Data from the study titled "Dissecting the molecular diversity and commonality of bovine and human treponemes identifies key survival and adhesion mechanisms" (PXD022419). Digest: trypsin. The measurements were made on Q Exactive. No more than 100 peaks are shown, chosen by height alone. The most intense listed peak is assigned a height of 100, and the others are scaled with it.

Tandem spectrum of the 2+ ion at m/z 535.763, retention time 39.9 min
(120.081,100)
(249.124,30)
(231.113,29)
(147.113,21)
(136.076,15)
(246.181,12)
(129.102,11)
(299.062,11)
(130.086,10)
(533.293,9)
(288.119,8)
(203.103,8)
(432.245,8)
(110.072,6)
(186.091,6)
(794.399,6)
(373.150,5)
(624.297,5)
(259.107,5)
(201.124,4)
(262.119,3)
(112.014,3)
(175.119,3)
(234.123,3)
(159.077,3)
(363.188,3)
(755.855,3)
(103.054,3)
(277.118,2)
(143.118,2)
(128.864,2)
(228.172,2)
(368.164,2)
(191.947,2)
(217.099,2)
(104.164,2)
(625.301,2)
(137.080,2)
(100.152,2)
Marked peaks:
120.081 → Imm-F
129.102 → y1-H2O
130.086 → y1-NH3
147.113 → y1
159.077 → int. TG
228.172 → y2-H2O
234.123 → int. FN-CO
246.181 → y2
249.124 → a2
259.107 → b2-H2O
262.119 → int. FN
277.118 → b2
288.119 → int. TGE
373.150 → b3-H2O
432.245 → y4
533.293 → y5
794.399 → y7
Peptide call: EFNFTGEVK
Confidence: high
Mods: none
Formula: C49H71N11O16
Theoretical neutral mass: 1069.5080 Da
Intensity explained: 67%
Source protein: Lon protease (lon, S5ZQV9)
Residues whose order the peaks leave open: E1-F2, N3-F4, G6-E7